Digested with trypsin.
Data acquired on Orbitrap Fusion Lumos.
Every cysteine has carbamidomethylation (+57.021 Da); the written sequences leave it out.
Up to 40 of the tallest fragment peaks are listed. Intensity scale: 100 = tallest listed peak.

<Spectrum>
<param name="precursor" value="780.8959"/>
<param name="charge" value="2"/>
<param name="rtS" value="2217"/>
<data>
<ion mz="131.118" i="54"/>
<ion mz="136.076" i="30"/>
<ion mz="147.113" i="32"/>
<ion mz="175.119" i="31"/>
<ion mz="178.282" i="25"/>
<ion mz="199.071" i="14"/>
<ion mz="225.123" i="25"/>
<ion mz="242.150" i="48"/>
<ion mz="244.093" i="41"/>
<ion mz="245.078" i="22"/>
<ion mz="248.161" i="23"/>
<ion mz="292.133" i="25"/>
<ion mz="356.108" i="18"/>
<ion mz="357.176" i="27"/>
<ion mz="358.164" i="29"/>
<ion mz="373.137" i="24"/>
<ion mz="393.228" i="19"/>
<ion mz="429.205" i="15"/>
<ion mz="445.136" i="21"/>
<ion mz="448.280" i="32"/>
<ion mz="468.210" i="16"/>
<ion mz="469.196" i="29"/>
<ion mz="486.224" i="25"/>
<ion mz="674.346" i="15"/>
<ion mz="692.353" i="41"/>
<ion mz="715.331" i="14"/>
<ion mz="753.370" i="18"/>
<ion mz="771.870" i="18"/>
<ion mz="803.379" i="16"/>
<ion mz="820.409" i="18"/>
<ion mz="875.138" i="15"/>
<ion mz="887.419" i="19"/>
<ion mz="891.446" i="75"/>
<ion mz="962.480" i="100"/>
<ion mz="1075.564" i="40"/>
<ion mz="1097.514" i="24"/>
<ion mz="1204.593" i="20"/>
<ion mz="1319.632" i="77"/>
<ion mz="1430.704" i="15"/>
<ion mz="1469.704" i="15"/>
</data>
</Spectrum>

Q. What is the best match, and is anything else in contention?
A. LQDELAAQDESITK
How sure: high

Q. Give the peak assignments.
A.
147.11,y1
248.16,y2
448.28,y4
692.35,y6
820.41,y7
891.45,y8
962.48,y9
1075.56,y10
1204.59,y11
1319.63,y12
242.15,b2
357.18,b3
486.22,b4
674.35,y6-H2O
803.38,y7-NH3
715.33,y13-H2O++
225.12,b2-NH3
468.21,b4-H2O
469.20,b4-NH3
244.09,internal QD
245.08,internal DE
358.16,internal DEL
373.14,internal QDE

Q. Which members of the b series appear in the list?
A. b2, b3 and b4.

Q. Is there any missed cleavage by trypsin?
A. No.